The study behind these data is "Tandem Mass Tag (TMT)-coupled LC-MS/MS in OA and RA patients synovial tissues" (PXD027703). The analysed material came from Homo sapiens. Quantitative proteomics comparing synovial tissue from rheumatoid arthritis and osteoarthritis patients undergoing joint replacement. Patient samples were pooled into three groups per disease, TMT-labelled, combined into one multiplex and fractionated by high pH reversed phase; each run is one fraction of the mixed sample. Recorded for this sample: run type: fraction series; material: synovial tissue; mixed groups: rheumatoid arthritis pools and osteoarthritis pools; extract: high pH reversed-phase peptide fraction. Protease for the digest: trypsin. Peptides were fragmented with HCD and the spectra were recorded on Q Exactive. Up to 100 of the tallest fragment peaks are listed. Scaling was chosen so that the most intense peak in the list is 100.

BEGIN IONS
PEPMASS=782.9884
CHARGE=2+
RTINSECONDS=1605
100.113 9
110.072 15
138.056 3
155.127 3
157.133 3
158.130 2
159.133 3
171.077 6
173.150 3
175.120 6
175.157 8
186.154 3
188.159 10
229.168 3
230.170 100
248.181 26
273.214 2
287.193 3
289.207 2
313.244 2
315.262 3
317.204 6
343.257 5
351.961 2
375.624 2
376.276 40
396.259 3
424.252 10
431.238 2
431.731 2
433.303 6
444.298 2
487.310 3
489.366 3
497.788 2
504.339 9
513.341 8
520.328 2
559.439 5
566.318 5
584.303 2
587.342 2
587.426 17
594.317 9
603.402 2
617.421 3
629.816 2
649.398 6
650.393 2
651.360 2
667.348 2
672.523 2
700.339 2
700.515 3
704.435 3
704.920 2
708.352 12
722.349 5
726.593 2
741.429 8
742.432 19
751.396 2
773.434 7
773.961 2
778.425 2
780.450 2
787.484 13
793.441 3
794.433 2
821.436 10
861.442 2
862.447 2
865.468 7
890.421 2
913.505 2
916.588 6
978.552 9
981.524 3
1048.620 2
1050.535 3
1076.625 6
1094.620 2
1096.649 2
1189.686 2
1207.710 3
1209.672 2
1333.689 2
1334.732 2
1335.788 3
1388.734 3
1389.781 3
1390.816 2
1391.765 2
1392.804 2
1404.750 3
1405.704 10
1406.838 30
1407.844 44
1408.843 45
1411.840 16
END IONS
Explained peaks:
intact tag 230.170
y1 376.276
y2 489.366
a1 559.439
b1 587.426
y3 649.398
a2 672.523
b2 700.515
y4 778.425
y5 865.468
b4 916.588
y6 978.552
a5 1048.620
b5 1076.625
b6 1189.686
Candidates:
- [+229.1629]-K[+229.1629]LSEC[+57.0215]LK[+229.1629]	99%
Formula: C61[13C]12H128N13[15N]3O18S
Calculated mass: 1563.9627 Da
Mass error: -0.3 ppm
Bonds covered: 6 of 6
Protein's organism: Homo sapiens
Measured neutral mass: 1563.962 Da
Order not shown by the fragments: none